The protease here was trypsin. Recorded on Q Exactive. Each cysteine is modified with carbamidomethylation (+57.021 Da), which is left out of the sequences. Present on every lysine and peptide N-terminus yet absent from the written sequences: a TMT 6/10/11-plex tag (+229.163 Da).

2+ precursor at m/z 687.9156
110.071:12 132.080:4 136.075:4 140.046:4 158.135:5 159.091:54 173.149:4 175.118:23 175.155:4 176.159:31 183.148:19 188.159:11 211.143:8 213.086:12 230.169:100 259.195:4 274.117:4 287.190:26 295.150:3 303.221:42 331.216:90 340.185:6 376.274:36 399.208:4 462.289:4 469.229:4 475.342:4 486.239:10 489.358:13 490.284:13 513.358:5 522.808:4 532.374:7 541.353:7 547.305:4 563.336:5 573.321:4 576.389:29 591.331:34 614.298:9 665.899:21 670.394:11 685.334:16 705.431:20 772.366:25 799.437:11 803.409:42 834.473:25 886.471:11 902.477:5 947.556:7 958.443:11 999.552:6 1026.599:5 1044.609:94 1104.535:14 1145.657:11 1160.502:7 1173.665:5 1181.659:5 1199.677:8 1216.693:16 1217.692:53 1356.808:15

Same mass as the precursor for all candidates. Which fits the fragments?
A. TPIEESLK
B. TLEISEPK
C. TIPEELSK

It is A, TPIEESLK.

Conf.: 99%
Fragment ions:
whole tag	230.17
a1	303.22
b1	331.22
internal-PIE	340.19
y1	376.27
internal-PIEE	469.23
y2	489.36
a3	513.36
y7++	522.81
b3	541.35
y3	576.39
b4	670.39
y4	705.43
b5	799.44
y5	834.47
b6	886.47
y6	947.56
b7	999.55
y7-H2O	1026.60
y7	1044.61